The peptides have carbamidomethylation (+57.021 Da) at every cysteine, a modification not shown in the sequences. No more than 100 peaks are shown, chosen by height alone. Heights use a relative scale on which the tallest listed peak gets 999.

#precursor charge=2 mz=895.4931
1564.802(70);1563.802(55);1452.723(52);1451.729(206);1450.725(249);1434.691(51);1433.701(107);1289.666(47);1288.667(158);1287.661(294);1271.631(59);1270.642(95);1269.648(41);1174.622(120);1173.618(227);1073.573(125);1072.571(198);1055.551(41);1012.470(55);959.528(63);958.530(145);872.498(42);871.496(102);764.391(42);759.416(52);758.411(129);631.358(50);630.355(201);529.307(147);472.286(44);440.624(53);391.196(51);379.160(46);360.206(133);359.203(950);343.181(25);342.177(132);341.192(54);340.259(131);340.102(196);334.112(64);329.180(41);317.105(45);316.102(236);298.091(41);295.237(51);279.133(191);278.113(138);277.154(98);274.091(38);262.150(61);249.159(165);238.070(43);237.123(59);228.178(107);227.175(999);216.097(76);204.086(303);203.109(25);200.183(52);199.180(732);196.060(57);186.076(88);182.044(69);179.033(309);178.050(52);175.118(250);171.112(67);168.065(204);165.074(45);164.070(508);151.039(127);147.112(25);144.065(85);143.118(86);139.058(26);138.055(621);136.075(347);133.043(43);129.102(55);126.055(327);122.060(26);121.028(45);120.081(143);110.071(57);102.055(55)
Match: LLIYNTNSLQTGIPSR
Probability correct: 99%
PTMs: none | Share of listed intensity explained: 63% | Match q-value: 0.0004 | Residues whose order the peaks leave open: none
Assignments: 175.118 is y(1) +R, 262.150 is y(2) +S, 359.203 is y(3) +P, 472.286 is y(4) +I, 529.307 is y(5) +G, 630.355 is y(6) +T, 758.411 is y(7) +Q, 871.496 is y(8) +L, 958.530 is y(9) +S, 1072.571 is y(10) +N, 1173.618 is y(11) +T, 1287.661 is y(12) +N, 1450.725 is y(13) +Y, 1563.802 is y(14) +I, 227.175 is b(2) +LL, 340.259 is b(3) +I, 341.192 is y(3)-H2O, 342.177 is y(3)-NH3, 1055.551 is y(10)-NH3, 1269.648 is y(12)-H2O, 1270.642 is y(12)-NH3, 1433.701 is y(13)-NH3, 199.180 is a(2), 143.118 is int(GI-CO), 171.112 is int(GI), 216.097 is int(NT), 249.159 is int(IY-CO), 277.154 is int(IY), 278.113 is int(YN), 329.180 is int(SLQ), 379.160 is int(YNT), 391.196 is int(IYN), 136.075 is imm. Y, 200.183 is a(2) 13C, 228.178 is b(2) 13C, 343.181 is y(3)-NH3 13C, 360.206 is y(3) 13C, 631.358 is y(6) 13C, 759.416 is y(7) 13C, 872.498 is y(8) 13C, 959.528 is y(9) 13C, 1073.573 is y(10) 13C, 1174.622 is y(11) 13C, 1288.667 is y(12) 13C, 1289.666 is y(12) 13C2, 1451.729 is y(13) 13C, 1452.723 is y(13) 13C2, 1564.802 is y(14) 13C

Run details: This one is from Rattus norvegicus. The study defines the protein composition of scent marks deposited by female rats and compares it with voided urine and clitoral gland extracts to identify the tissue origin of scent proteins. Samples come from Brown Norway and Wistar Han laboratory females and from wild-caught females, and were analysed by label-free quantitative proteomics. Sample conditions: method: nanoLC-MS/MS, data-dependent acquisition, label-free. The peptides come from proteins digested with trypsin.